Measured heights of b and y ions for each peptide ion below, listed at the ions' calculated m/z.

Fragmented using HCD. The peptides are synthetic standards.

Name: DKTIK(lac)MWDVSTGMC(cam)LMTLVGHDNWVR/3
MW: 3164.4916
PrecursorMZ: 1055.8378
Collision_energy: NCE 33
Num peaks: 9
175.119 20 y1
244.129 6 b2
345.172 7 y5 2+
345.177 7 b3
658.377 5 b5
1090.524 100 b8
1189.592 24 b9
1276.624 26 b10
1377.672 41 b11

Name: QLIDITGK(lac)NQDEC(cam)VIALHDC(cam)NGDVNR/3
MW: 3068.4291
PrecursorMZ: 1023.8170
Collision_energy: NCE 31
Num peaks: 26
175.119 64 y1
242.150 100 b2
355.234 58 b3
388.230 39 y3
470.261 50 b4
471.269 26 b8 2+
503.257 6 y4
560.279 11 y5
583.345 11 b5
592.320 3 b10 2+
684.393 7 b6
741.860 4 y13 2+
834.352 3 y7
935.964 6 b16 2+
943.910 4 y16 2+
1055.573 1 b9
1061.036 1 b18 2+
1064.960 10 y18 2+
1183.632 1 b10
1284.097 7 b22 2+
1298.659 2 b11
1341.610 2 b23 2+
1358.109 40 y23 2+
1471.193 2 y25 2+
1886.812 5 y16
2014.871 1 y17

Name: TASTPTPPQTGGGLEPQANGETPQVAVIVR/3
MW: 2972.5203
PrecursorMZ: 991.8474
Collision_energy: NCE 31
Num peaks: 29
173.092 13 b2
175.119 31 y1
260.124 12 b3
274.187 8 y2
361.172 10 b4
387.271 20 y3
441.282 11 y8 2+
458.225 3 b5
486.340 12 y4
491.806 11 y9 2+
557.377 29 y5
559.272 20 b6
656.445 13 y6
677.378 1 y13 2+
784.504 6 y7
789.934 31 y15 2+
881.436 15 b9
881.557 100 y8
982.484 17 b10
982.604 22 y9
1039.505 1 b11
1111.647 7 y10
1153.548 4 b13
1168.668 9 y11
1208.135 4 y24 2+
1282.711 23 y12
1353.749 24 y13
1395.675 14 b15
1481.807 5 y14

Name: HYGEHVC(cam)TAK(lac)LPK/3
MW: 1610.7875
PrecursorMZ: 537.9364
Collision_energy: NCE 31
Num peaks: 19
147.113 33 y1
244.166 100 y2
279.186 1 y4 2+
301.130 25 b2
312.630 60 b5 2+
357.250 12 y3
358.151 1 b3
362.164 15 b6 2+
487.194 30 b4
492.703 1 b8 2+
494.778 2 y8 2+
557.366 4 y4
624.253 47 b5
627.829 1 y10 2+
628.403 9 y5
656.340 2 y11 2+
723.321 12 b6
729.451 20 y6
1311.673 1 y11

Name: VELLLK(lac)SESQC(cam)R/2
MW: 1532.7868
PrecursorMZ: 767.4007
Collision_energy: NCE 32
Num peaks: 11
175.119 15 y1
229.118 100 b2
342.202 79 b3
383.661 1 y6 2+
455.286 29 b4
568.370 6 b5
717.867 1 y11 2+
768.487 4 b6
855.519 1 b7
1079.515 1 y8
1359.682 1 b11